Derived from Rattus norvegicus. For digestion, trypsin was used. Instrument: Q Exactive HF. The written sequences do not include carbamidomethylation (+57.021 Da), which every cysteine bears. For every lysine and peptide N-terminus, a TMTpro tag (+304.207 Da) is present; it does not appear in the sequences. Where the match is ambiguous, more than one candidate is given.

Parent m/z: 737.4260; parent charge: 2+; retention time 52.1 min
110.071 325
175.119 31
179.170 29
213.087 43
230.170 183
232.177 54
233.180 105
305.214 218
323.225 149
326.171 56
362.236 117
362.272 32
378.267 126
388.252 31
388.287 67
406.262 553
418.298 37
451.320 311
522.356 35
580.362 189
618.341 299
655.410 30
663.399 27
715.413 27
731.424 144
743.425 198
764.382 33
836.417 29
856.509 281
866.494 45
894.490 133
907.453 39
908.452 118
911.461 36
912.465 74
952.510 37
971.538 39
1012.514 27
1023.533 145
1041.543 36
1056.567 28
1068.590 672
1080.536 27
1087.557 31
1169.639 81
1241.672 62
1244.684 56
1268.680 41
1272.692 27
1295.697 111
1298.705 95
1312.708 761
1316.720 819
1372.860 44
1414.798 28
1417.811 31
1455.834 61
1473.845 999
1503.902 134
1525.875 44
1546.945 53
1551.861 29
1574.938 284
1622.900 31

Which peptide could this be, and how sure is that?
TPDLYEK
Confidence: very high, 99%

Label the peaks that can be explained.
451.320 (y(1)), 580.362 (y(2)), 743.425 (y(3)), 856.509 (y(4)), 971.538 (y(5)), 1068.590 (y(6)), 406.262 (b(1)), 618.341 (b(3)), 731.424 (b(4)), 894.490 (b(5)), 1023.533 (b(6)), 378.267 (a(1)), 866.494 (a(5)), 1473.845 (precursor), 326.171 (internal-PDL), 305.214 (intact tag)

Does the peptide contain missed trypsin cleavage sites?
The peptide contains none.

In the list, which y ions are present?
y1, y2, y3, y4, y5 and y6.

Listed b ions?
b1, b3, b4, b5 and b6.